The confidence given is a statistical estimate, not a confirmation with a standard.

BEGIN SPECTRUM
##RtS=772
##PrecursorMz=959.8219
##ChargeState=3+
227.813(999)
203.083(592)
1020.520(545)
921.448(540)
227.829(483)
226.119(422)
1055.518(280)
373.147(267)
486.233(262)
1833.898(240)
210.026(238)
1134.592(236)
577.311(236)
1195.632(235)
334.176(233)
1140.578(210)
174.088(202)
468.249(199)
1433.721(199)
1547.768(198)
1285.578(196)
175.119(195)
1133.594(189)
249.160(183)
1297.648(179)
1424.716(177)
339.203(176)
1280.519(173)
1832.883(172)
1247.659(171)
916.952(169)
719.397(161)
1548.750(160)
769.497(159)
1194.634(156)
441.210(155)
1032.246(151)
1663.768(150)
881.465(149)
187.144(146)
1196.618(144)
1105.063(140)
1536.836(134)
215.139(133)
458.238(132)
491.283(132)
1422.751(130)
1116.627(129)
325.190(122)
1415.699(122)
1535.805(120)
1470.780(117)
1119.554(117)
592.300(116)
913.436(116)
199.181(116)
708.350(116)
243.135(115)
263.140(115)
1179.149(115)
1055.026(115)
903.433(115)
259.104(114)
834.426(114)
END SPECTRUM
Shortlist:
1. NSGNLLAVYIGLDNGENIVSDDLSEKK (confidence 99%)
Modified residues: none
Theoretical neutral mass: 2876.4403 Da
Error: +1.2 ppm
Explained intensity: 37%
Backbone bonds with an ion: 14 of 26
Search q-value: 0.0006
Precursor neutral mass: 2876.444 Da
Fragment annotation:
a2+	174.088
b3+	259.104
int AVY	334.176
b4+	373.147
a5+	458.238
b5+	486.233
y4+	491.283
y13-H2O++	708.350
y6+	719.397
y7+	834.426
y8-H2O+	903.433
y17++	916.952
y8+	921.448
y9+	1020.520
y19++	1055.026
y10+	1133.594
y10+ iso1	1134.592
y22++	1196.618
y11+	1247.659
y13-H2O+	1415.699
y13+	1433.721
y14+	1547.768
y17+	1832.883
y17+ iso1	1833.898

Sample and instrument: The proteins were cleaved with trypsin. Acquisition instrument: Orbitrap Exploris 240.